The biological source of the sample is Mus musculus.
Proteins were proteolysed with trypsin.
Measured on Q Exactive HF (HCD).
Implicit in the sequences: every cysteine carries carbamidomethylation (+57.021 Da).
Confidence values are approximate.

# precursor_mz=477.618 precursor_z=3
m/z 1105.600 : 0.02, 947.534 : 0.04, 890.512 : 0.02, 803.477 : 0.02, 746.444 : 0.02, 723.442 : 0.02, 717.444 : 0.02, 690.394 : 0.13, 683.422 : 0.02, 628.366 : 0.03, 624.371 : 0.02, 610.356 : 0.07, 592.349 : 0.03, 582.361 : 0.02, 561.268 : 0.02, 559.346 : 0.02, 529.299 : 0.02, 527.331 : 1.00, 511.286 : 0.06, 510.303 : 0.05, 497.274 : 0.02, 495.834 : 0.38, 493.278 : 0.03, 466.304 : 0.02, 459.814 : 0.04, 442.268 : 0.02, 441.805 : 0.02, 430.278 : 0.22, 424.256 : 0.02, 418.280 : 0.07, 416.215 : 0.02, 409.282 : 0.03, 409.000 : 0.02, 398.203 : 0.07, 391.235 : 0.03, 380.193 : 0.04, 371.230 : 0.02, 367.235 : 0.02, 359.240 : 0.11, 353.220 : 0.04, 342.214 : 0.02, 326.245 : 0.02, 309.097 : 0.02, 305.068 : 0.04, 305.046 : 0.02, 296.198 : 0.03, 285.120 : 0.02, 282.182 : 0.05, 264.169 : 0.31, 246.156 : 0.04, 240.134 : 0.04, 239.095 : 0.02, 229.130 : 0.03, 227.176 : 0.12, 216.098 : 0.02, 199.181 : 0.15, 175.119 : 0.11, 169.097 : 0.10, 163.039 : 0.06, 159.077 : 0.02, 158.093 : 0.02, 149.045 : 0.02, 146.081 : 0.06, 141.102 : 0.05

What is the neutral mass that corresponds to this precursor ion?
Using (m/z − 1.00728) × 3, the mass is 1429.832 Da.

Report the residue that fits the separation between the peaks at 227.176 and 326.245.
The spacing of 99.069 matches valine (V), whose residue mass is 99.068.

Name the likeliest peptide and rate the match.
  LLVSAGSLYPAIAR (0.99)

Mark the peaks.
- y1, 175.119
- y2, 246.156
- y3, 359.240
- y4, 430.278
- y5, 527.331
- y5^2+, 264.169
- y6, 690.394
- y7, 803.477
- y8, 890.512
- y9, 947.534
- y11, 1105.600
- b2, 227.176
- b3, 326.245
- b7, 628.366
- y1-17, 158.093
- y2-17, 229.130
- y3-17, 342.214
- y5-17, 510.303
- b5-18, 466.304
- b7-18, 610.356
- b8-18, 723.442
- a2, 199.181
- int(PA-28), 141.102
- int(SA), 159.077
- int(PA), 169.097
- int(SAG), 216.098
- int(PAI), 282.182
- int(PAIA), 353.220
- int(LVSA), 371.230

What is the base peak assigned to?
m/z 527.331 is due to y5, that is, the last 5 residues (PAIAR), charge 1+.

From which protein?
Complement C4-B (C4b, P01029), residues 443 to 456; the same sequence is also encoded elsewhere (other genes: 3).

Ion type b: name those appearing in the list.
b2, b3 and b7.

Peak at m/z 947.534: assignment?
It is y9 at m/z 947.534: the last 9 residues (GSLYPAIAR), charge 1+.